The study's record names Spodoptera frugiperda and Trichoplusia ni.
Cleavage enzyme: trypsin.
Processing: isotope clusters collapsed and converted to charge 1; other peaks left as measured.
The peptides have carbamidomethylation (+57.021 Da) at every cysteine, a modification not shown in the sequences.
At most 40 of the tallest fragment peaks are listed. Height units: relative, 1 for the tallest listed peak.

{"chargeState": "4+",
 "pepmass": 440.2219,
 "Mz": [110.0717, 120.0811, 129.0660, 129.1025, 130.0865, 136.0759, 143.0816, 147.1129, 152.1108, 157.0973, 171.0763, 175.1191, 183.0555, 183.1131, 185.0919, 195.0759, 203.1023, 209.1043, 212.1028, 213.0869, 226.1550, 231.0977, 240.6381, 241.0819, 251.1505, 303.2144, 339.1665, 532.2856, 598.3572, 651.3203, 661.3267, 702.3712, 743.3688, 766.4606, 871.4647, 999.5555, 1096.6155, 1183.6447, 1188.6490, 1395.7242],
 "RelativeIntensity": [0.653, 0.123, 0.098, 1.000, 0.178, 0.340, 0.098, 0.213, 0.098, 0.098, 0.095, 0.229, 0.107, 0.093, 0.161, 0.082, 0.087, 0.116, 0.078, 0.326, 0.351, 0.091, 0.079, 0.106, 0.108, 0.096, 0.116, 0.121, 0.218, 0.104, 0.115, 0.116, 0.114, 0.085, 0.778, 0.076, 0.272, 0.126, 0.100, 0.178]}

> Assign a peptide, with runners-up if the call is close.
- NTEETSPKPLENDRK 99%

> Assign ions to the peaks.
129.1025 y1-H2O, 871.4647 y7, 1096.6155 y9, 147.1129 y1, 130.0865 y1-NH3, 1395.7242 y12-H2O, 1183.6447 y10, 532.2856 y4, 661.3267 y5, 152.1108 y2 2+, 303.2144 y2, 999.5555 y8